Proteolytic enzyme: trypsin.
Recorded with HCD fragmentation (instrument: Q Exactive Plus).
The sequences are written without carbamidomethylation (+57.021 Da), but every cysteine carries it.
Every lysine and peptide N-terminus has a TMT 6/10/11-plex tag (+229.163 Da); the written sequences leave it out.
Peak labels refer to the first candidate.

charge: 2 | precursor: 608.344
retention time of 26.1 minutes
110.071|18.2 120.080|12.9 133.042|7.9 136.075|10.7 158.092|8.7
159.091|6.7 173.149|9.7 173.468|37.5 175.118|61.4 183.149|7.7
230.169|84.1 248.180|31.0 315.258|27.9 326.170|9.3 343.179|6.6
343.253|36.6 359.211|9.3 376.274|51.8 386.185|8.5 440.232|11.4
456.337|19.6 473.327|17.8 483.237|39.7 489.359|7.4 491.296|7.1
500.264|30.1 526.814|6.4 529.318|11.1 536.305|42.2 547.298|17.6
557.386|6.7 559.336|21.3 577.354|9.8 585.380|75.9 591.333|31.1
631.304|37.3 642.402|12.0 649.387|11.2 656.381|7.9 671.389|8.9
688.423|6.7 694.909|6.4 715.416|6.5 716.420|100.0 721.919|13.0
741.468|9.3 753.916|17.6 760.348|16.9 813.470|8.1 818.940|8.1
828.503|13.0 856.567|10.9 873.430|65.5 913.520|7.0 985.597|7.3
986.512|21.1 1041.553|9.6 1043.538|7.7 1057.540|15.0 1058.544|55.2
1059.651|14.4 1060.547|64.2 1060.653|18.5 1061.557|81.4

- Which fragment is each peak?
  [(158.092, "y1-NH3+"), (175.118, "y1+"), (230.169, "whole tag"), (315.258, "a1+"), (343.253, "b1+"), (386.185, "y3-NH3+"), (456.337, "b2+"), (483.237, "y4-NH3+"), (500.264, "y4+"), (557.386, "a3+"), (585.380, "b3+"), (631.304, "y5+"), (688.423, "a4+"), (716.420, "b4+"), (760.348, "y6+"), (813.470, "b5+"), (873.430, "y7+")]

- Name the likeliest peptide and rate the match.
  {"ILEMPPMR": 0.99}

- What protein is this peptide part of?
  Uncharacterized protein (CTHT_0052320, G0SDM6, Chaetomium thermophilum), residues 167 to 174.

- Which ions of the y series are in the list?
  y1, y4, y5, y6 and y7.